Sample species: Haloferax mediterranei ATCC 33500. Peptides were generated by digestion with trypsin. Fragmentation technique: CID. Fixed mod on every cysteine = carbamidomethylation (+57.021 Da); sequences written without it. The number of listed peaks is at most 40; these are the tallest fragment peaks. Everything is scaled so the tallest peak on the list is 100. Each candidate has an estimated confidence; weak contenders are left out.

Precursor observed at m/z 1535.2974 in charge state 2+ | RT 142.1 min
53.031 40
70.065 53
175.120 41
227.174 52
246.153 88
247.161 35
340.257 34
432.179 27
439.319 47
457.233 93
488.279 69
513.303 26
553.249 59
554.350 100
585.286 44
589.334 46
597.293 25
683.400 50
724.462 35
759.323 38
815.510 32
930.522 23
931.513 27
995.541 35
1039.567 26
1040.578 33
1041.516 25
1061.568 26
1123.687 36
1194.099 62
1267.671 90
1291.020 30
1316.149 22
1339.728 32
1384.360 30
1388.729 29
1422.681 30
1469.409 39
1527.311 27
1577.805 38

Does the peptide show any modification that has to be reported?
No modifications to list.

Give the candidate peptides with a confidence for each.
ILLVDEPTSALDPETSVEVMDLLTEIAR 0.99

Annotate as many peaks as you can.
70.07	immonium P
175.12	y1
227.17	b2
246.15	y2
340.26	b3
439.32	b4
488.28	y4
554.35	b5
585.29	int(PTSALD)
589.33	y5
683.40	b6
815.51	y7
930.52	y8
1039.57	b10
1061.57	y9
1194.10	y22++
1267.67	b12
1316.15	y24++
1388.73	y12

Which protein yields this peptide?
Phosphonate ABC transporter ATP-binding protein (phnC2, I3R6I6), residues 166 to 193.

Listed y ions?
y1, y2, y4, y5, y7, y8, y9, y12, y22 and y24.

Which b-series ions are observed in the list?
b2, b3, b4, b5, b6, b10 and b12.

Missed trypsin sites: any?
There are none.